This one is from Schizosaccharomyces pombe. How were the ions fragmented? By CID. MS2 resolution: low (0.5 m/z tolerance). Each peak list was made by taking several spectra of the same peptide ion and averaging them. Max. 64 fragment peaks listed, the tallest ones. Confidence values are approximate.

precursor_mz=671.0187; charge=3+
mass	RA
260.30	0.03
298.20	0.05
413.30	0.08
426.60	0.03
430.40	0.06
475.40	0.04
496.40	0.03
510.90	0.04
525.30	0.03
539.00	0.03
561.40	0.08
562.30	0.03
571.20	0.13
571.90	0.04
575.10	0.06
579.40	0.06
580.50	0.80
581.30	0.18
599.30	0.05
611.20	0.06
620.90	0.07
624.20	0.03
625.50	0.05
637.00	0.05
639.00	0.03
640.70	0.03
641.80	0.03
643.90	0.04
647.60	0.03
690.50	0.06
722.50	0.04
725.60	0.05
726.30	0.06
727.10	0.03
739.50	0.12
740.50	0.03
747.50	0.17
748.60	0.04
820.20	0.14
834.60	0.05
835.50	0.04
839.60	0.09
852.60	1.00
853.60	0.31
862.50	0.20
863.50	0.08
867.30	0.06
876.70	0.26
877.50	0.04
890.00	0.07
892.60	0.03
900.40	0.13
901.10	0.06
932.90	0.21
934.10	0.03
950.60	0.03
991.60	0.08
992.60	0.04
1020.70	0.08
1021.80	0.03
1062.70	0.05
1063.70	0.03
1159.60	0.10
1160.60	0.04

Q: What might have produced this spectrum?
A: VPVTQVDIPAEDGEMGILK
Chance of being right: 0.99

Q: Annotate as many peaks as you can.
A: 260.30 [y2], 430.40 [y4], 475.40 [b9^2+], 496.40 [y9^2+], 510.90 [b10^2+], 525.30 [b5], 561.40 [y5], 562.30 [y5 M+1], 580.50 [y11^2+], 637.00 [y12^2+], 690.50 [y6], 722.50 [b7-NH3], 739.50 [b7], 740.50 [b7 M+1], 747.50 [y7], 748.60 [y7 M+1], 820.20 [b16^2+], 834.60 [b8-H2O], 852.60 [b8], 853.60 [b8 M+1], 862.50 [y8], 863.50 [y8 M+1], 876.70 [b17^2+], 932.90 [b18^2+], 991.60 [y9], 992.60 [y9 M+1], 1020.70 [b10], 1021.80 [b10 M+1], 1062.70 [y10], 1063.70 [y10 M+1], 1159.60 [y11], 1160.60 [y11 M+1]

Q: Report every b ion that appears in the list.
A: b5, b7, b8, b9, b10, b16, b17 and b18.

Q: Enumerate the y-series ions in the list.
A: y2, y4, y5, y6, y7, y8, y9, y10, y11 and y12.